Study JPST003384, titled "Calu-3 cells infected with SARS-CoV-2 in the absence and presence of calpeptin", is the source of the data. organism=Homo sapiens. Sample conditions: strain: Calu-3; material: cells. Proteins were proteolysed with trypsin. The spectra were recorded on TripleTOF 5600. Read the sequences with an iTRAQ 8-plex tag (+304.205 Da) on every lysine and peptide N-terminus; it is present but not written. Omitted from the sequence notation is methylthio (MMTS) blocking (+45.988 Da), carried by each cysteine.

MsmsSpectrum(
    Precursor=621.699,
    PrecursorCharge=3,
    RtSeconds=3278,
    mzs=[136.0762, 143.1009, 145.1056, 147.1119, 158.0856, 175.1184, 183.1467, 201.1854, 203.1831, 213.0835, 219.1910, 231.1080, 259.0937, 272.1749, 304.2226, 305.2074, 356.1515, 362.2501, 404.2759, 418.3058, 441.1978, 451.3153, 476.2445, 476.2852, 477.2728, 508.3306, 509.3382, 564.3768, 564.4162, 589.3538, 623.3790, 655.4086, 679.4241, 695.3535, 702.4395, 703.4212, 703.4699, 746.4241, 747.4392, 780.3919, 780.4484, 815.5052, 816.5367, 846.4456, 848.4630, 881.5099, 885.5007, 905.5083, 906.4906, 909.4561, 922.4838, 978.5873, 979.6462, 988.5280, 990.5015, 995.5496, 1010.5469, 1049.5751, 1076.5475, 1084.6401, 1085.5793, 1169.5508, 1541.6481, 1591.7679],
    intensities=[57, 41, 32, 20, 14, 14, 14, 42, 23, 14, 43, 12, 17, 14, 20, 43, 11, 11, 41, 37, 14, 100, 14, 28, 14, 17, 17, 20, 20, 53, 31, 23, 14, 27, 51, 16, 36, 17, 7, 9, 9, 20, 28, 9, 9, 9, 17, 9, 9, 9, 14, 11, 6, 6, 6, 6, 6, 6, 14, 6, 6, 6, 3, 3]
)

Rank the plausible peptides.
{"GNLLIYTEFGK": "very high"}

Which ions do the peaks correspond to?
451.32 y1, 508.33 y2, 655.41 y3, 885.50 y5, 476.29 b2, 589.35 b3, 702.44 b4, 978.59 b6, 136.08 Y immonium

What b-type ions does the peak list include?
b2, b3, b4 and b6.

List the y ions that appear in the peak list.
y1, y2, y3 and y5.

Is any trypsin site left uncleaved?
The peptide contains none.

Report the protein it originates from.
Homogentisate 1,2-dioxygenase (HGD, Q93099), residues 161 to 171.